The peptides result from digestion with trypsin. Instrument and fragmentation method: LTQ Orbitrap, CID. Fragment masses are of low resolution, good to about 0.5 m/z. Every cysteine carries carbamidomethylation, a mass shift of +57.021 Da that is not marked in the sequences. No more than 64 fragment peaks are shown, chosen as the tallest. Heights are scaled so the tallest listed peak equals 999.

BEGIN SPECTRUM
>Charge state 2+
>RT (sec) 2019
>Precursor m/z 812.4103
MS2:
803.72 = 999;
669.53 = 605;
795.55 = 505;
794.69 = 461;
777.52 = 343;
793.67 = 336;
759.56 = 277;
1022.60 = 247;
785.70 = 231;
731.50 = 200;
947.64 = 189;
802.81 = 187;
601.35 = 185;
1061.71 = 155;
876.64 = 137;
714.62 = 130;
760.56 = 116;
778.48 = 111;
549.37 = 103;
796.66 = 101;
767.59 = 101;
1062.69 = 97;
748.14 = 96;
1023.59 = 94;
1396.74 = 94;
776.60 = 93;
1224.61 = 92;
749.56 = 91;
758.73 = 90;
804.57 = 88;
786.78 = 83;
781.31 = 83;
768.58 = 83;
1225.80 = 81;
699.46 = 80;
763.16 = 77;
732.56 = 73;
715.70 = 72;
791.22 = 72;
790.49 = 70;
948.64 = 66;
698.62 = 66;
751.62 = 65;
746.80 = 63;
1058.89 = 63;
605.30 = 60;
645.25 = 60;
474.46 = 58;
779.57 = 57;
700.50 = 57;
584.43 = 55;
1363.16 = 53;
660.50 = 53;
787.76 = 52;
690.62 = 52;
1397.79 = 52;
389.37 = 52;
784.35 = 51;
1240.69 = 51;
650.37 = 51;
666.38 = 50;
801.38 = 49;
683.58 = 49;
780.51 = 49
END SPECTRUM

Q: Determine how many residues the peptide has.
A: 15 residues.

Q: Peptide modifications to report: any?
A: Negative.

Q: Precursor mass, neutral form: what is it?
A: M = (m/z − 1.00728) × 2 = 1622.806 Da.

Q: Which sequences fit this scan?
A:
1. QVTAYNAVNNSTVSR | high, 99%

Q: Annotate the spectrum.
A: 389.37 y7++ | 474.46 y9++ | 549.37 y5 | 660.50 b6-NH3 | 731.50 b7-NH3 | 732.56 b7-NH3 13C | 759.56 y7-H2O | 760.56 y7-H2O 13C | 777.52 y7 | 778.48 y7 13C | 803.72 precursor-H2O++ | 876.64 y8 | 947.64 y9 | 948.64 y9 13C | 1061.71 y10 | 1062.69 y10 13C | 1224.61 y11 | 1225.80 y11 13C | 1396.74 y13 | 1397.79 y13 13C

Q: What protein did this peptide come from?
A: Plexin-A4 (Plxna4, Q80UG2), residues 1600 to 1614.

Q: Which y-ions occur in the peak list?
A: y5, y7, y8, y9, y10, y11 and y13.

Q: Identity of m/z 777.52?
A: Peak m/z 777.52 -> y7: the last 7 residues (NNSTVSR), charge 1+.

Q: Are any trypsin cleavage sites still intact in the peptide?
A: No site was missed.